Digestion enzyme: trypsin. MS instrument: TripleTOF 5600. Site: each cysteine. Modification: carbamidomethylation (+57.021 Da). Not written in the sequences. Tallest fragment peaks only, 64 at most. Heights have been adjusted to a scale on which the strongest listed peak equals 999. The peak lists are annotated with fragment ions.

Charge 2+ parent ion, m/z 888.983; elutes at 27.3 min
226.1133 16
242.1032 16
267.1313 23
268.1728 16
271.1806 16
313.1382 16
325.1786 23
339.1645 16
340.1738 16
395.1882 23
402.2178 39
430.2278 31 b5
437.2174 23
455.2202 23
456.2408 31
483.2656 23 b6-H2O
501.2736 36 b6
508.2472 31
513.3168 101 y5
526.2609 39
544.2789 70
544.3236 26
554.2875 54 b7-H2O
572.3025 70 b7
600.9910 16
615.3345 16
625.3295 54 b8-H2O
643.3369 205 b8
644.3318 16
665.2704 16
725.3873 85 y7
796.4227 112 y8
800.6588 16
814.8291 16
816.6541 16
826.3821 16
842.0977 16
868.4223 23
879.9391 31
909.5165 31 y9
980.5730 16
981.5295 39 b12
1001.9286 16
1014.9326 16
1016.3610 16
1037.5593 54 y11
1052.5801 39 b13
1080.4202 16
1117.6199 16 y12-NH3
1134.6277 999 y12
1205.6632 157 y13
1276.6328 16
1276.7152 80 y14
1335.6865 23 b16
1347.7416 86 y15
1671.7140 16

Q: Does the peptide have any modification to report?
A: No, none.

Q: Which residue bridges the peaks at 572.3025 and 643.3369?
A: Taking the difference yields 71.0344, in agreement with alanine (A), residue mass 71.0371.

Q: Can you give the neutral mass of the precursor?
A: 1775.951 Da, calculated as (m/z − 1.00728) × 2.

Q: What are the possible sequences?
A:
#1 ASTAVAAAPGAIAPDAPAVR	secure, 99%

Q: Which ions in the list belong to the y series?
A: y5, y7, y8, y9, y11, y12, y13, y14 and y15.

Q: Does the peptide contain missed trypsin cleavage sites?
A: No missed cleavages.